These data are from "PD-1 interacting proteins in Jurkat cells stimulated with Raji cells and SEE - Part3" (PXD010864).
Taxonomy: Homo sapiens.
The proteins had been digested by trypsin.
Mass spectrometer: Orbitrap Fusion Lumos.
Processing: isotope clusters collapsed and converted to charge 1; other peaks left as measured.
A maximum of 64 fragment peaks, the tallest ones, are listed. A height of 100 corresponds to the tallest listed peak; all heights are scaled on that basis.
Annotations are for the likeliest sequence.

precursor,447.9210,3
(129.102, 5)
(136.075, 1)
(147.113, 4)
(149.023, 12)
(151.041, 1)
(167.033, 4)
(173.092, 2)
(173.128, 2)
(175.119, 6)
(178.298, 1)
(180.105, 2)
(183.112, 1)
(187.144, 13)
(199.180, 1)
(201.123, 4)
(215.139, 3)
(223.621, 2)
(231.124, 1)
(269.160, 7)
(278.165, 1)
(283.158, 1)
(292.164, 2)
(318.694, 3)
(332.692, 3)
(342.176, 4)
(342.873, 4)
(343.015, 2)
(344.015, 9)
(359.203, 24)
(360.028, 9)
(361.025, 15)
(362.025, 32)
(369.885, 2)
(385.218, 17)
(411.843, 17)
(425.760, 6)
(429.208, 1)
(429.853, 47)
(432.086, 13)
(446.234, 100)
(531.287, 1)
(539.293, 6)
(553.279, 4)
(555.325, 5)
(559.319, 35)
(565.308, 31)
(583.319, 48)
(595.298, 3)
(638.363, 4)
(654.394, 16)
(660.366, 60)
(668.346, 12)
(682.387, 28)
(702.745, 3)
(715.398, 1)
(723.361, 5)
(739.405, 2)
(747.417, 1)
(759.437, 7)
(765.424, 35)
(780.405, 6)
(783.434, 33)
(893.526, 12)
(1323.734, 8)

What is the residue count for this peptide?
It contains 12 residues.

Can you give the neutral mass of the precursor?
Taking the proton mass 1.00728 off the m/z and then multiplying by 3 gives 1340.741 Da.

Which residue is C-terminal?
Arginine (R).

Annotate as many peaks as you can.
- y4, 446.23
- y6, 660.37
- b5, 583.32
- b7-H2O, 765.42
- y5, 559.32
- b7, 783.43
- b5-H2O, 565.31
- b6, 682.39
- y3, 359.20
- b3, 385.22
- a6, 654.39
- internal TI-CO, 187.14
- y7, 759.44
- y1, 175.12
- a5, 555.33
- internal TV, 201.12
- y3-NH3, 342.18
- internal TI, 215.14
- b6-H2O++, 332.69
- internal TV-CO, 173.13
- y4++, 223.62
- y3++, 180.11
- b5++, 292.16
- b5-H2O++, 283.16
- y4-NH3, 429.21
- internal TV-H2O, 183.11

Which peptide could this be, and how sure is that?
RVEPTVTISPSR
Certainty: 99%
Lower-ranked matches: n/a